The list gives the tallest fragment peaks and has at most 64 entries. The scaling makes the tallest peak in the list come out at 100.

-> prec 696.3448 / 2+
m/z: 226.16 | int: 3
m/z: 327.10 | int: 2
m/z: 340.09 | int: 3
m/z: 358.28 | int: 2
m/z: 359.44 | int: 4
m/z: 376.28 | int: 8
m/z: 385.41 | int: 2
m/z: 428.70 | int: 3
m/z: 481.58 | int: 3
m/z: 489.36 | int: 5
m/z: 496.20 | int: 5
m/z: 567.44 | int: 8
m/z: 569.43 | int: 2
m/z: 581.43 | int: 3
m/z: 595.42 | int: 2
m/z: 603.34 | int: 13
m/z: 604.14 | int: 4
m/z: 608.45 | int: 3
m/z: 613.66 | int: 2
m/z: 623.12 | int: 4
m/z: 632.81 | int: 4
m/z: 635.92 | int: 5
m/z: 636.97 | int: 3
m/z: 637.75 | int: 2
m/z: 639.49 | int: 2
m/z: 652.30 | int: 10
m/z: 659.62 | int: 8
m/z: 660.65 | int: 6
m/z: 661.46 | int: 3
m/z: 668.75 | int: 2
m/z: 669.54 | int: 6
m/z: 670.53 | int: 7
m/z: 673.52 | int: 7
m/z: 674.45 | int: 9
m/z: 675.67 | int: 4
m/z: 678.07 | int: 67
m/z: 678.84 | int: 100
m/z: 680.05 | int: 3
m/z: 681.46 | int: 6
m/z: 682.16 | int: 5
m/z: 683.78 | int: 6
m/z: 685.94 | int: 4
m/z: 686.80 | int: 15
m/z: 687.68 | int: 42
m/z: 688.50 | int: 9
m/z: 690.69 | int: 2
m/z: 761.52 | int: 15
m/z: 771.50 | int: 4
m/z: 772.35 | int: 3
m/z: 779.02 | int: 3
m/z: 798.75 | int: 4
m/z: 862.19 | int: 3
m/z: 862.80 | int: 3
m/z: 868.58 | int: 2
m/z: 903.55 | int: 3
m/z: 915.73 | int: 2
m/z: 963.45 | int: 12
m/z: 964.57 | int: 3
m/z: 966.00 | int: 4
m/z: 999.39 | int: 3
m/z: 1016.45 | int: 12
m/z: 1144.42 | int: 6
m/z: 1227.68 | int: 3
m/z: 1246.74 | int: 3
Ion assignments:
687.68  precursor-H2O++
761.52  y7
603.34  y5
963.45  y9
1016.45  b10
652.30  y12-H2O++ or y12-NH3++
674.45  y6
376.28  y3
489.36  y4
999.39  b10-NH3
964.57  y9 iso1
1227.68  b12-H2O
903.55  b9
358.28  y3-H2O
Proposed sequence: ANNETTSANIQTK
Assignment confidence: almost certain, 99%
Modifications: none; Formula: C55H94N18O24; Bonds covered: 6 of 12; Precursor neutral mass: 1390.675 Da; Residues whose order the peaks leave open: A1-E4, Q11-K13

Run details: Organisms in this study: Bathymodiolus thermophilus and Bathymodiolus azoricus. Sample details: material: gill tissue. Protein digestion was performed with trypsin. Low-resolution MS/MS; allow 0.5 m/z on fragment masses.